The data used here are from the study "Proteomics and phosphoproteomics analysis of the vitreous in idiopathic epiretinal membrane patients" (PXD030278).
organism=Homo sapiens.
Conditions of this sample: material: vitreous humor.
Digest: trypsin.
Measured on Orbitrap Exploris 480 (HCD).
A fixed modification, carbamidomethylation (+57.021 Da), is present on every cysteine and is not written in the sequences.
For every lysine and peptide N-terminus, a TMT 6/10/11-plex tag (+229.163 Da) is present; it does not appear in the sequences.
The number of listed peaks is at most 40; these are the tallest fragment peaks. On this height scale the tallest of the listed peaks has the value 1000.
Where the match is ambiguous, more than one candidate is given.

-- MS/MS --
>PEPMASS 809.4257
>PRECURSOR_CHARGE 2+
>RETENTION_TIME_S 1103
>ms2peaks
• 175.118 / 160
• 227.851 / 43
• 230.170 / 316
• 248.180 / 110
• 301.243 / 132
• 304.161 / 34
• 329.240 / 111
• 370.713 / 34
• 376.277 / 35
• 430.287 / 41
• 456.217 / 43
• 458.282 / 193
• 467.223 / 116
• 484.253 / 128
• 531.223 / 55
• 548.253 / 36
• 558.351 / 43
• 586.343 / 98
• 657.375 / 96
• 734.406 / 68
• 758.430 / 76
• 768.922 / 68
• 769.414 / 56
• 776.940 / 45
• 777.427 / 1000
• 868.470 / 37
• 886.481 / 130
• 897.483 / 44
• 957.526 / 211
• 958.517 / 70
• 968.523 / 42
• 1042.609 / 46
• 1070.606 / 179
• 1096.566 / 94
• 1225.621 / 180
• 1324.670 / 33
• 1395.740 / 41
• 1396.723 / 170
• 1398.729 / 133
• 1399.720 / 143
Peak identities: parent-CH4SO(2+) at 777.427; cleaved tag at 230.170; b(7) at 957.526; b(2) at 458.282; y(11)-CH4SO at 1225.621; b(8) at 1070.606; y(1) at 175.118; a(1) at 301.243; b(6) at 886.481; y(4)-CH4SO at 484.253; b(1) at 329.240; b(3) at 586.343; b(4) at 657.375; b(5) at 758.430; y(4)-NH3 at 531.223; a(8) at 1042.609; y(8)-CH4SO at 897.483; a(3) at 558.351; y(9)-CH4SO at 968.523; a(2) at 430.287; b(6)-H2O at 868.470; y(4) at 548.253; y(2) at 304.161
Possible peptides:
1) VEQATQAIPM[Oxidation]ER (0.99)
Calculated monoisotopic mass: 1616.8395 Da | Neutral mass: 1616.837 Da